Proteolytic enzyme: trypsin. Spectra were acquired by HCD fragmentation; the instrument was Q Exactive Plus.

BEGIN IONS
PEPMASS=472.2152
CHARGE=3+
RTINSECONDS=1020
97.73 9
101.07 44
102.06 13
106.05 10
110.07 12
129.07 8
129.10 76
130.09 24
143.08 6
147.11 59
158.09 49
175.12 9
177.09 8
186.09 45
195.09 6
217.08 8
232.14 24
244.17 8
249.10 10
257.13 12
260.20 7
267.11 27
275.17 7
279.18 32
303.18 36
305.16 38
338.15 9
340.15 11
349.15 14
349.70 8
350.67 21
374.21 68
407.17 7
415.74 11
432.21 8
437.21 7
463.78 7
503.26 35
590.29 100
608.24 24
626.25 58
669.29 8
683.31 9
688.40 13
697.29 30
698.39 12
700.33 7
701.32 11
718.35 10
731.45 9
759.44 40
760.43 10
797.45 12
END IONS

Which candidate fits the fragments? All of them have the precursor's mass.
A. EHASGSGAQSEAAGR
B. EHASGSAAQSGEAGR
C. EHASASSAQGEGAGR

Select A (EHASGSGAQSEAAGR).

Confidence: secure
Identified fragments:
mz,ion
175.12,y1
232.14,y2
303.18,y3
374.21,y4
503.26,y5
590.29,y6
718.35,y7
267.11,b2
338.15,b3
626.25,b7
697.29,b8
349.15,b8^2
158.09,y1-17
700.33,y7-18
701.32,y7-17
350.67,y7-18^2
249.10,b2-18
407.17,b4-18
608.24,b7-18
340.15,b8-18^2
102.06,a1
129.07,internal-GA
143.08,internal-AA
217.08,internal-SE
257.13,internal-GAQ
101.07,immonium Q
110.07,immonium H